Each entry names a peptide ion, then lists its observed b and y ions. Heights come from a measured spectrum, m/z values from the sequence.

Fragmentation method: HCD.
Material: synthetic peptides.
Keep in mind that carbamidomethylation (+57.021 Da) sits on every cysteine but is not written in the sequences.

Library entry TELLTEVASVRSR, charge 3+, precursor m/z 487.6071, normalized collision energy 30
175.119:0.020 "y1+" / 231.098:0.360 "b2+" / 338.198:0.010 "y6++" / 344.182:0.090 "b3+" / 387.733:0.060 "y7++"
452.254:0.080 "y8++" / 457.266:0.010 "b4+" / 502.778:0.460 "y9++" / 559.320:0.520 "y10++" / 615.862:1.000 "y11++"
675.390:0.020 "y6+" / 680.383:0.090 "y12++"

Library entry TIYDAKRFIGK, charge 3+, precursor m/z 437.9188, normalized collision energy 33
147.113:0.400 "y1+" / 159.113:0.820 "y3++" / 204.134:0.350 "y2+" / 215.139:0.140 "b2+" / 317.218:0.060 "y3+"
374.745:0.040 "y6++" / 410.264:0.580 "y7++" / 464.287:0.030 "y4+" / 467.777:0.350 "y8++" / 549.309:1.000 "y9++"
605.851:0.090 "y10++" / 620.388:0.160 "y5+" / 748.483:0.120 "y6+" / 819.520:0.290 "y7+" / 934.547:0.270 "y8+"

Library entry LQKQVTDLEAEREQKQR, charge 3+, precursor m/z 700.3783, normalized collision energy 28
242.150:0.290 "b2+" / 370.245:0.026 "b3+" / 422.741:0.026 "y6++" / 498.303:0.105 "b4+" / 522.781:0.053 "y8++"
597.372:0.026 "b5+" / 643.844:0.211 "y10++" / 701.358:0.079 "y11++" / 751.882:0.395 "y12++" / 801.416:0.553 "y13++"
865.445:0.895 "y14++" / 929.492:1.000 "y15++"

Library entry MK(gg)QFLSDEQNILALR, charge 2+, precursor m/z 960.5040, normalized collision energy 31
175.119:0.130 "y1+" / 288.203:0.100 "y2+" / 359.240:0.250 "y3+" / 374.186:0.310 "b2+" / 472.324:0.220 "y4+"
502.244:0.390 "b3+" / 585.408:0.060 "y5+" / 649.313:0.150 "b4+" / 668.304:0.010 "b10++" / 699.451:0.100 "y6+"
762.397:0.200 "b5+" / 827.510:0.140 "y7+" / 849.429:0.040 "b6+" / 894.984:0.120 "y14++" / 956.552:0.240 "y8+"
964.456:0.040 "b7+" / 1071.579:0.290 "y9+" / 1093.498:0.030 "b8+" / 1158.611:1.000 "y10+" / 1221.557:0.020 "b9+"
1271.695:0.550 "y11+" / 1335.600:0.010 "b10+" / 1418.764:0.510 "y12+" / 1448.684:0.040 "b11+" / 1546.822:0.470 "y13+"
1561.768:0.020 "b12+"

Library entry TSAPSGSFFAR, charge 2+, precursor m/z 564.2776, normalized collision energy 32
175.119:0.050 "y1+" / 189.087:0.110 "b2+" / 246.156:0.020 "y2+" / 260.124:0.020 "b3+" / 393.224:0.040 "y3+"
434.719:1.000 "y8++" / 470.238:0.120 "y9++" / 540.293:0.060 "y4+" / 627.325:0.060 "y5+" / 684.346:0.270 "y6+"
771.378:0.510 "y7+" / 868.431:0.870 "y8+" / 939.468:0.140 "y9+" / 1026.500:0.030 "y10+"

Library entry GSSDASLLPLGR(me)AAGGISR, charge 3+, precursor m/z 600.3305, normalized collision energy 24
145.061:0.050 "b2+" / 347.120:0.060 "b4+" / 418.157:0.100 "b5+" / 429.749:0.010 "y9++" / 505.189:0.040 "b6+"
534.817:0.800 "y11++" / 591.359:0.640 "y12++" / 618.273:0.050 "b7+" / 647.901:0.440 "y13++" / 691.417:1.000 "y14++"
726.936:0.450 "y15++" / 731.357:0.060 "b8+" / 784.449:0.220 "y16++" / 827.965:0.180 "y17++"

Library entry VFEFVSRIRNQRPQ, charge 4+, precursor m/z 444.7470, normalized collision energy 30
147.076:0.040 "y1+" / 244.129:0.020 "y2+" / 247.144:0.020 "b2+" / 456.262:0.010 "y7++" / 467.600:0.100 "y11+++"
510.615:0.510 "y12+++" / 511.620:0.060 "b12+++" / 559.638:1.000 "y13+++" / 627.363:0.010 "y10++" / 700.897:0.020 "y11++"

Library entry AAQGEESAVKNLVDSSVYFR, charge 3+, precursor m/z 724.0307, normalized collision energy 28
143.081:0.190 "b2+" / 175.119:0.050 "y1+" / 271.140:0.120 "b3+" / 322.187:0.050 "y2+" / 328.162:0.050 "b4+"
457.204:0.040 "b5+" / 485.251:0.160 "y3+" / 486.243:0.050 "b10++" / 543.265:0.110 "b11++" / 584.319:0.110 "y4+"
599.807:0.100 "b12++" / 600.306:0.050 "y10++" / 649.341:0.020 "b13++" / 664.354:0.140 "y11++" / 671.351:0.270 "y5+"
673.279:0.010 "b7+" / 706.854:0.020 "b14++" / 713.888:0.070 "y12++" / 744.316:0.030 "b8+" / 749.407:0.070 "y13++"
758.383:0.390 "y6+" / 792.923:0.200 "y14++" / 843.384:0.090 "b9+" / 857.444:0.250 "y15++" / 873.410:0.940 "y7+"
921.965:0.110 "y16++" / 950.476:1.000 "y17++" / 971.479:0.050 "b10+" / 972.479:0.470 "y8+" / 998.487:0.010 "b19++"
1014.505:0.160 "y18++" / 1050.024:0.020 "y19++" / 1085.522:0.170 "b11+" / 1198.606:0.070 "b12+" / 1199.605:0.170 "y10+"
1297.675:0.010 "b13+" / 1327.700:0.060 "y11+" / 1426.769:0.020 "y12+"

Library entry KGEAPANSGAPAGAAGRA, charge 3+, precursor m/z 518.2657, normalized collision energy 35
303.178:0.040 "y3+" / 334.672:0.040 "b7++" / 335.685:1.000 "y8++" / 371.204:0.020 "y9++" / 374.215:0.090 "y4+"
378.188:0.050 "b8++" / 386.203:0.070 "b4+" / 406.698:0.040 "b9++" / 442.217:0.040 "b10++" / 445.252:0.050 "y5+"
490.743:0.020 "b11++" / 502.273:0.430 "y6+" / 554.293:0.080 "b6+" / 573.310:0.270 "y7+" / 668.336:0.050 "b7+"
670.363:0.590 "y8+" / 741.400:0.020 "y9+" / 755.368:0.010 "b8+" / 798.422:0.020 "y10+" / 812.390:0.160 "b9+"
883.427:0.190 "b10+" / 885.454:0.020 "y11+"

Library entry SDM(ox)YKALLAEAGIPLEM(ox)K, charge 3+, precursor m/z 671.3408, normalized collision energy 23
294.148:0.020 "y2+" / 317.167:0.130 "y5++" / 350.102:0.020 "b3+" / 373.709:0.020 "y6++" / 423.191:0.020 "y3+"
437.739:0.020 "y8++" / 469.736:0.040 "b8++" / 502.260:0.010 "y9++" / 505.255:0.080 "b9++" / 513.165:0.010 "b4+"
536.275:0.020 "y4+" / 537.779:0.020 "y10++" / 569.776:0.260 "b10++" / 605.295:0.160 "b11++" / 633.328:1.000 "y5+"
633.805:0.350 "b12++" / 690.347:0.050 "b13++" / 712.297:0.010 "b6+" / 746.412:0.070 "y6+" / 803.433:0.300 "y7+"
825.381:0.050 "b7+" / 874.470:0.120 "y8+" / 938.465:0.080 "b8+" / 1003.513:0.050 "y9+" / 1009.502:0.070 "b9+"
1074.550:0.030 "y10+" / 1138.545:0.050 "b10+" / 1209.582:0.010 "b11+" / 1266.604:0.160 "b12+" / 1379.688:0.030 "b13+"